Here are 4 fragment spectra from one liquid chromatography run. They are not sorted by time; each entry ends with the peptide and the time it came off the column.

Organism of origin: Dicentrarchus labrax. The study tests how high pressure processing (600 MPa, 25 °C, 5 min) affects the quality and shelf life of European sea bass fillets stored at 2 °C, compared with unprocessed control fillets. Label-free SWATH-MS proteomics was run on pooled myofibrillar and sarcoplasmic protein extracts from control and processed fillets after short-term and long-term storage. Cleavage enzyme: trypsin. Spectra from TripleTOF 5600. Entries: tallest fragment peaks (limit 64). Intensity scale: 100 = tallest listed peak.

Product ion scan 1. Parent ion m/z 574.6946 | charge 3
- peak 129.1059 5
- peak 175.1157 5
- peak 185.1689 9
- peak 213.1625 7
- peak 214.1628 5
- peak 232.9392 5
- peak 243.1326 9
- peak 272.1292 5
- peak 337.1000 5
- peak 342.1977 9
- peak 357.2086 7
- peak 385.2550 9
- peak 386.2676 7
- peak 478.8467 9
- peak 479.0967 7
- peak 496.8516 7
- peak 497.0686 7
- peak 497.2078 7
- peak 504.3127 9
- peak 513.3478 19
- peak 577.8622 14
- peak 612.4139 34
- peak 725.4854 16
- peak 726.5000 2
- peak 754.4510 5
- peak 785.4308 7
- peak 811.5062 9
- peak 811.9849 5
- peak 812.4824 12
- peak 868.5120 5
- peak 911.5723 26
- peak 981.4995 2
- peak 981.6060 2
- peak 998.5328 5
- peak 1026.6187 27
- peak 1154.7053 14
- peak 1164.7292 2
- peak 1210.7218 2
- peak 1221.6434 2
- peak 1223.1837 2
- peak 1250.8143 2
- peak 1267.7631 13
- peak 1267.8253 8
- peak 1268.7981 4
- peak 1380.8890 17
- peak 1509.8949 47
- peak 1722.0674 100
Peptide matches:
#1 VIEIIKDWLVKPLR (confidence 99%)
Peak annotations: 175.1157 (y1); 213.1625 (b2); 243.1326 (int(IE)); 342.1977 (b3); 385.2550 (y3); 513.3478 (y4); 577.8622 (y9^2); 612.4139 (y5); 811.5062 (b7); 911.5723 (y7); 1026.6187 (y8); 1154.7053 (y9); 1380.8890 (y11); 1509.8949 (y12); 1722.0674 (parent)
RT (min): 33.8

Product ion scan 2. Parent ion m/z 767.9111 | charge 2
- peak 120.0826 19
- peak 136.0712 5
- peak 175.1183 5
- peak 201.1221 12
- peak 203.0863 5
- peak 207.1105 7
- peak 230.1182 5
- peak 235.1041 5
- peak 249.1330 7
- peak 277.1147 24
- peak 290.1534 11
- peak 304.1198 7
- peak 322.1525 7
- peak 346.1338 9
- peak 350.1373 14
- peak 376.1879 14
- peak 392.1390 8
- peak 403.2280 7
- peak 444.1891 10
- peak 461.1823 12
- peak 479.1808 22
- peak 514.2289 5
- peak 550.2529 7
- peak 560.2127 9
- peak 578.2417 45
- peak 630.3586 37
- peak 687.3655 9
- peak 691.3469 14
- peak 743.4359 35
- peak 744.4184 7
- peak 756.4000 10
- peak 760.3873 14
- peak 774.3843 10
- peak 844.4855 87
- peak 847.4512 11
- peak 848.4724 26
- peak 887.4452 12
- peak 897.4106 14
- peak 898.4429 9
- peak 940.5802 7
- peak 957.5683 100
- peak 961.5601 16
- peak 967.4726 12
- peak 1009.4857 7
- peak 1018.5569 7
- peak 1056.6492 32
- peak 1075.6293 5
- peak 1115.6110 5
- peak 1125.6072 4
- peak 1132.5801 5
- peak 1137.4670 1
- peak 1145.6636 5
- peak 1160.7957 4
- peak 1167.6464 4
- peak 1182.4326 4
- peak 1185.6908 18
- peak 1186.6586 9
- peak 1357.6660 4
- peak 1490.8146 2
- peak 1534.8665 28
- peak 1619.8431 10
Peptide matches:
#1 SDFEVLTINLIDR (confidence 99%)
Peak annotations: 120.0826 (Imm-F); 175.1183 (y1); 277.1147 (int(FE)); 350.1373 (b3); 376.1879 (int(FEV)); 403.2280 (y3); 479.1808 (b4); 550.2529 (a5); 578.2417 (b5); 630.3586 (y5); 743.4359 (y6); 844.4855 (y7); 887.4452 (b8-H2O); 957.5683 (y8); 1056.6492 (y9); 1132.5801 (b10); 1185.6908 (y10)
RT (min): 37.6

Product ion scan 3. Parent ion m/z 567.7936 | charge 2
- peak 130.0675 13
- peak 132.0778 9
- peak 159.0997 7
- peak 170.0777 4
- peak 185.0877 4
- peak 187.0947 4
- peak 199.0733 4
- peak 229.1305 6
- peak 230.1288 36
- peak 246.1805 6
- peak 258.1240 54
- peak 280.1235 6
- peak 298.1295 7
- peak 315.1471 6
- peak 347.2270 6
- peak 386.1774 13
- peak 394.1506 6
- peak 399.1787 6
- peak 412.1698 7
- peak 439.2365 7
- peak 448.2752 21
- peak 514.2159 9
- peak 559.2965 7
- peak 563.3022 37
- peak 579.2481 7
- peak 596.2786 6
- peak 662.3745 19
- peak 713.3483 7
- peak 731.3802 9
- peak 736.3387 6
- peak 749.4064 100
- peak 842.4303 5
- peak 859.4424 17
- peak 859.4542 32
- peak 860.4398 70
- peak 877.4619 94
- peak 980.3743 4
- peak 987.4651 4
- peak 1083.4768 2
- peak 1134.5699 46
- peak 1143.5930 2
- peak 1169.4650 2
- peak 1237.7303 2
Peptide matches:
#1 AWQSVDTTVK (confidence 99%)
Peak annotations: 230.1288 (a2); 246.1805 (y2); 258.1240 (b2); 315.1471 (int(WQ)); 347.2270 (y3); 386.1774 (b3); 439.2365 (y8^2); 448.2752 (y4); 563.3022 (y5); 662.3745 (y6); 731.3802 (y7-H2O); 749.4064 (y7); 859.4542 (y8-H2O); 860.4398 (y8-NH3); 877.4619 (y8); 1134.5699 (parent)
RT (min): 6.6

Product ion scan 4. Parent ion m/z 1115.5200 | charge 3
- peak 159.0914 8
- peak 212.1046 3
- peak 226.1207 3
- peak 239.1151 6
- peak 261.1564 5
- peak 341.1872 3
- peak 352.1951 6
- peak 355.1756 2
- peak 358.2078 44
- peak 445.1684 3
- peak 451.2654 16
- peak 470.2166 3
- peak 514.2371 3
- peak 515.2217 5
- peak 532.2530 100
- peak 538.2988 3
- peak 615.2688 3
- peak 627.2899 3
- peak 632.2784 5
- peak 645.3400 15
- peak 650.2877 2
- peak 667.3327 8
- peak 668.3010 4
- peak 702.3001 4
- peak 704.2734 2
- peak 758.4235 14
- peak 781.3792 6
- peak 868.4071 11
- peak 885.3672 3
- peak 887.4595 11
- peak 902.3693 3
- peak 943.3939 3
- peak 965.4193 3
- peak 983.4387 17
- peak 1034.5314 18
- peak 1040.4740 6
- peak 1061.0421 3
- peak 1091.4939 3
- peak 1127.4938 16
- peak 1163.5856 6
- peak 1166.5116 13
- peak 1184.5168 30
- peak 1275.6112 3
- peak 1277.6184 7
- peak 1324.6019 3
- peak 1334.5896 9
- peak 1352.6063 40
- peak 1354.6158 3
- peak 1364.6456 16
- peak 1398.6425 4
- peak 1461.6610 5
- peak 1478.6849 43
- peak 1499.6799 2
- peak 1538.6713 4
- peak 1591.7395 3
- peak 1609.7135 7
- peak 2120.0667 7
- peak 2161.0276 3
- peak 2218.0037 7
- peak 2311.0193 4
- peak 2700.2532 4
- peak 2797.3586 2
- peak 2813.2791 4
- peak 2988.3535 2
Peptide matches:
#1 HTIVSENSDGSGPAWASGLNSNEFELIC(pam)PNK (confidence 99%)
Peak annotations: 159.0914 (Imm-W); 212.1046 (int(PN)); 239.1151 (b2); 261.1564 (y2); 341.1872 (y3-NH3); 352.1951 (b3); 355.1756 (int(PAW)); 358.2078 (y3); 445.1684 (int(NSNE)); 451.2654 (b4); 515.2217 (y4-NH3); 532.2530 (y4); 538.2988 (b5); 632.2784 (b13-H2O^2); 645.3400 (y5); 667.3327 (b6); 668.3010 (b14-NH3^2); 758.4235 (y6); 781.3792 (b7); 868.4071 (b8); 887.4595 (y7); 965.4193 (b9-H2O); 983.4387 (b9); 1034.5314 (y8); 1040.4740 (b10); 1091.4939 (b22^2); 1127.4938 (b11); 1163.5856 (y9); 1166.5116 (b12-H2O); 1184.5168 (b12); 1277.6184 (y10); 1324.6019 (a14); 1334.5896 (b14-H2O); 1352.6063 (b14); 1364.6456 (y11); 1398.6425 (b27-NH3^2); 1461.6610 (y12-NH3); 1478.6849 (y12); 1538.6713 (b15); 1591.7395 (b16-H2O); 1609.7135 (b16); 2161.0276 (y19); 2311.0193 (b23); 2700.2532 (b26); 2813.2791 (b27)
RT (min): 31.8